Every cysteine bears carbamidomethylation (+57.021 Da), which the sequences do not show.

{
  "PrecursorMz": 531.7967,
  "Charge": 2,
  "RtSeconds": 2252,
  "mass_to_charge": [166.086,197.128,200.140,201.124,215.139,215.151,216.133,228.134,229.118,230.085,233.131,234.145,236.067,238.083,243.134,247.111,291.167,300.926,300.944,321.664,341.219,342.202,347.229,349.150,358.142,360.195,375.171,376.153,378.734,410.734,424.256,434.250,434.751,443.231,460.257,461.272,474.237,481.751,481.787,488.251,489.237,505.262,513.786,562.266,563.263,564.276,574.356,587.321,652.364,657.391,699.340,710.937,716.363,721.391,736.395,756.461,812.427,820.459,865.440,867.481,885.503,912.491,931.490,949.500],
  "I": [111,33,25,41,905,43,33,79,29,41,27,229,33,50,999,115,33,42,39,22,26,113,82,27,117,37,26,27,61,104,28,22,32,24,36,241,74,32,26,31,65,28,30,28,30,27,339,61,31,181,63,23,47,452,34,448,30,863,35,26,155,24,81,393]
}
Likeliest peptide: IEVM[Oxidation]INISK [0.99]
Monoisotopic mass: 1061.5791 Da | Precursor mass error: -0.2 ppm | Intensity explained: 86% | Bonds covered: 7 of 8 | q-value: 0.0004 | Measured neutral mass: 1061.579 Da | Order not shown by the fragments: S8-K9
Assigned peaks:
| m/z | ion |
|---|---|
| 243.13 | b2 |
| 215.14 | a2 |
| 820.46 | y7 |
| 721.39 | y6 |
| 756.46 | y7-CH4SO |
| 949.50 | y8 |
| 574.36 | y5 |
| 461.27 | y4 |
| 234.15 | y2 |
| 657.39 | y6-CH4SO |
| 885.50 | y8-CH4SO |
| 358.14 | internal-EVM[Oxidation]-H2O |
| 247.11 | internal-VM[Oxidation] |
| 342.20 | b3 |
| 410.73 | y7++ |
| 347.23 | y3 |
| 931.49 | y8-H2O |
| 228.13 | internal-IN |
| 474.24 | internal-VM[Oxidation]IN |
| 489.24 | b4 |
| 699.34 | b6-NH3 |
| 378.73 | y7-CH4SO++ |
| 716.36 | b6 |
| 201.12 | internal-IS |
| 360.20 | internal-VM[Oxidation]I |
| 216.13 | y2-H2O |
| 488.25 | internal-M[Oxidation]INI |
| 652.36 | b6-CH4SO |
| 812.43 | b7-NH3 |
| 229.12 | internal-EV |
| 376.15 | internal-EVM[Oxidation] |
| 375.17 | internal-M[Oxidation]IN |
| 341.22 | internal-INI |
| 200.14 | internal-IN-CO |

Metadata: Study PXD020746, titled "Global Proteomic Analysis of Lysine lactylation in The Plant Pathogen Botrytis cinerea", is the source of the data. Sample conditions: organism: Botrytis cinerea; strain: B05.10; material: mycelium; genotype: wild type; medium: YEPD; extract: anti-lactyllysine enriched tryptic peptides. Cleavage enzyme: trypsin. Note that the data were acquired on Q Exactive HF with HCD fragmentation.